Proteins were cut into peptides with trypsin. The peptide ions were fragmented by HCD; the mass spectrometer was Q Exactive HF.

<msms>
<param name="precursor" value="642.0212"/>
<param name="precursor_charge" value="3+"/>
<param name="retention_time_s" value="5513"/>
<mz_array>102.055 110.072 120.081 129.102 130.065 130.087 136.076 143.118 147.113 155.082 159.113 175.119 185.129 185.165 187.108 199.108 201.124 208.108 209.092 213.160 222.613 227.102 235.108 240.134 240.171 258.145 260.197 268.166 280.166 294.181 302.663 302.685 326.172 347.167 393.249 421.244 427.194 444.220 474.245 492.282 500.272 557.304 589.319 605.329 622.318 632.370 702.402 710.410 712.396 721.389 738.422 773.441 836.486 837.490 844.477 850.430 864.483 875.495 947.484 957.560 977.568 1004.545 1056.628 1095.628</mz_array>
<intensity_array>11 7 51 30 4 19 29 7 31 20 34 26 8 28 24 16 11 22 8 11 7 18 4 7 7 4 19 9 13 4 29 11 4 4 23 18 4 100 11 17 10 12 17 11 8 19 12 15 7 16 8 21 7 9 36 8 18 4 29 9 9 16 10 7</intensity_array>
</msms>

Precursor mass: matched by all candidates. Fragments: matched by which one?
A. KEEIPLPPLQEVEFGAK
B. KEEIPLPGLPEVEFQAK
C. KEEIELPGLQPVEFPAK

B fits best. b and y ions matched to peaks: 4 for A, 11 for B and 3 for C.

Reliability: 99%
Matched peaks: 102.06 is E immonium, 120.08 is F immonium, 129.10 is y1-H2O, 130.09 is y1-NH3, 147.11 is y1, 201.12 is y2-NH3, 240.13 is b2-H2O, 258.15 is b2, 268.17 is internal LPG, 326.17 is internal PEV, 474.25 is y8++, 500.27 is b4, 622.32 is y5, 710.41 is b6, 721.39 is y6, 836.49 is a8, 850.43 is y7, 864.48 is b8, 947.48 is y8, 977.57 is b9